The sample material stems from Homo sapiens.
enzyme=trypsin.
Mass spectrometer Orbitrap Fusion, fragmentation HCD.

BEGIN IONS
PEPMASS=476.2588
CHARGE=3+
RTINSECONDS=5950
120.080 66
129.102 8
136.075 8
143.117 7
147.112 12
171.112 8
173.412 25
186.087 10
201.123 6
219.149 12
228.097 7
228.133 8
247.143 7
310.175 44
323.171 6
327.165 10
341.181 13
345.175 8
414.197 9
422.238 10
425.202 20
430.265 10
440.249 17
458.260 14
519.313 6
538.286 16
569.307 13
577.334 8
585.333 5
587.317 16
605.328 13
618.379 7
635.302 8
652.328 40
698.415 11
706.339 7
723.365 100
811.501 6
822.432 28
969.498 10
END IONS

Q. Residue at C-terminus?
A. Lysine, symbol K.

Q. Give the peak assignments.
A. y1 = 147.112, y2 = 310.175, y3 = 425.202, y4 = 538.286, y5 = 652.328, y6 = 723.365, y7 = 822.432, y8 = 969.498, b2 = 171.112, b5 = 458.260, b6 = 605.328, y1-H2O = 129.102, y5-NH3 = 635.302, y6-NH3 = 706.339, b4-H2O = 341.181, b5-H2O = 440.249, b6-H2O = 587.317, a2 = 143.117, a5 = 430.265, a6 = 577.334, int(AN) = 186.087, int(TV) = 201.123, int(VF-CO) = 219.149, int(NL) = 228.133, int(VF) = 247.143, int(GSTV) = 345.175, int(ANLD) = 414.197, imm. F = 120.080, imm. Y = 136.075

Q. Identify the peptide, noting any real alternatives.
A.
1. LGSTVFVANLDYK, near certain, 99%
Probable co-eluting peptide: IRVESLLVTAISK, charge 3, m/z 476.97; its peaks: y5 = 519.313, b5 = 585.333, y6 = 618.379, b6 = 698.415, b7 = 811.501